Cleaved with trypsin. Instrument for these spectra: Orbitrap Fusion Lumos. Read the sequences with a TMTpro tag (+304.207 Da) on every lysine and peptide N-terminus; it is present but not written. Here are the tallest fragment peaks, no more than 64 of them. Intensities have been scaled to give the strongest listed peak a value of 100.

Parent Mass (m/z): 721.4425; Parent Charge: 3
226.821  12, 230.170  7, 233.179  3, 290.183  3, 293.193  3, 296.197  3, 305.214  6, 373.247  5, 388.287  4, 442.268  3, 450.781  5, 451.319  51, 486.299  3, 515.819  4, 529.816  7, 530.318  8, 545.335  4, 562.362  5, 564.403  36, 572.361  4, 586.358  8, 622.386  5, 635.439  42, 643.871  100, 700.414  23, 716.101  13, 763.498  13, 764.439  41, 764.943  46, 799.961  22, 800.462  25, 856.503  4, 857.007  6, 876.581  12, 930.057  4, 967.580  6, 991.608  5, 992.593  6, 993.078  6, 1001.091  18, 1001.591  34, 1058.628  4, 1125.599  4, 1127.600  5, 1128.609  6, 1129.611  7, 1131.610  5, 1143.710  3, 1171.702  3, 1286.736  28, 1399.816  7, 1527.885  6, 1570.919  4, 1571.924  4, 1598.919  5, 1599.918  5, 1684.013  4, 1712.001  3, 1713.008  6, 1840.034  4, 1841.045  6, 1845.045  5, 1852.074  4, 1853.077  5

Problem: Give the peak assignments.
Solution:
m/z 305.214: whole tag
m/z 442.268: b5-NH3²⁺
m/z 450.781: b5²⁺
m/z 451.319: y1
m/z 486.299: b6²⁺
m/z 529.816: b7²⁺
m/z 530.318: b7²⁺ 13C
m/z 545.335: b2-NH3
m/z 562.362: b2
m/z 564.403: y2
m/z 586.358: b8²⁺
m/z 635.439: y3
m/z 643.871: b9²⁺
m/z 700.414: b10²⁺
m/z 763.498: y4
m/z 764.439: b11²⁺
m/z 764.943: b11²⁺ 13C
m/z 799.961: b12²⁺
m/z 800.462: b12²⁺ 13C
m/z 856.503: b13²⁺
m/z 857.007: b13²⁺ 13C
m/z 876.581: y5
m/z 991.608: y6
m/z 1058.628: b7
m/z 1143.710: a8
m/z 1171.702: b8
m/z 1286.736: b9
m/z 1399.816: b10
m/z 1527.885: b11
m/z 1570.919: a12
m/z 1571.924: a12 13C
m/z 1598.919: b12
m/z 1599.918: b12 13C
m/z 1684.013: a13
m/z 1712.001: b13
m/z 1713.008: b13 13C

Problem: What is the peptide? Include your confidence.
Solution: {"TRPIQASLDLQALK": 0.99}